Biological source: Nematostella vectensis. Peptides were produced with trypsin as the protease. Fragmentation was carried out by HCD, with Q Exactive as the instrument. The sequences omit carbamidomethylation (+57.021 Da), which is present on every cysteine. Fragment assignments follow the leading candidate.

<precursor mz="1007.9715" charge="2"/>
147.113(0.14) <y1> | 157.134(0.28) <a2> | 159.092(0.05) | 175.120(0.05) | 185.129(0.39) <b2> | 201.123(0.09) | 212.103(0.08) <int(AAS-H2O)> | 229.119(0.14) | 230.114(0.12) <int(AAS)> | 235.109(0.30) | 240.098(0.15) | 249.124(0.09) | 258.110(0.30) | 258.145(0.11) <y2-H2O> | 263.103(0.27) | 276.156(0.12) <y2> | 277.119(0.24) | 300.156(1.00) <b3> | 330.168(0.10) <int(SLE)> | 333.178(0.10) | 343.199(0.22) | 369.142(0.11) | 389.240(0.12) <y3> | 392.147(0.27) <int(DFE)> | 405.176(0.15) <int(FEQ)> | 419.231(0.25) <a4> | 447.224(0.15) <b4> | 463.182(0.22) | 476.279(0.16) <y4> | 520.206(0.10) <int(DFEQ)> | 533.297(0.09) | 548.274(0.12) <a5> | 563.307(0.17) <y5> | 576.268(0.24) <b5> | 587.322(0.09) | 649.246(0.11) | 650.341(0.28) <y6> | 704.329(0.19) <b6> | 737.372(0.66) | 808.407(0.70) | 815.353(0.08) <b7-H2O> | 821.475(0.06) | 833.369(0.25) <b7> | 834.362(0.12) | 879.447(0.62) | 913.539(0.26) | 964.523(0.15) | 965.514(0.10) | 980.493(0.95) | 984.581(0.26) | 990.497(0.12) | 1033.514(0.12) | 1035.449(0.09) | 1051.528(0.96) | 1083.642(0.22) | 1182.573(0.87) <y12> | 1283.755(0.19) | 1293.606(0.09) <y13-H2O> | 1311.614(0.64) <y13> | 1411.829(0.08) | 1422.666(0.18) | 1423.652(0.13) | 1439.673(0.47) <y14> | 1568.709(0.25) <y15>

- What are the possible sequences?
  ALDFEQEM(+15.99)ATAAASSSLEK 99%

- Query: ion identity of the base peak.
  The peak at m/z 300.156 comes from b3, that is, the first 3 residues (ALD), charge 1+.

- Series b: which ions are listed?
  b2, b3, b4, b5, b6 and b7.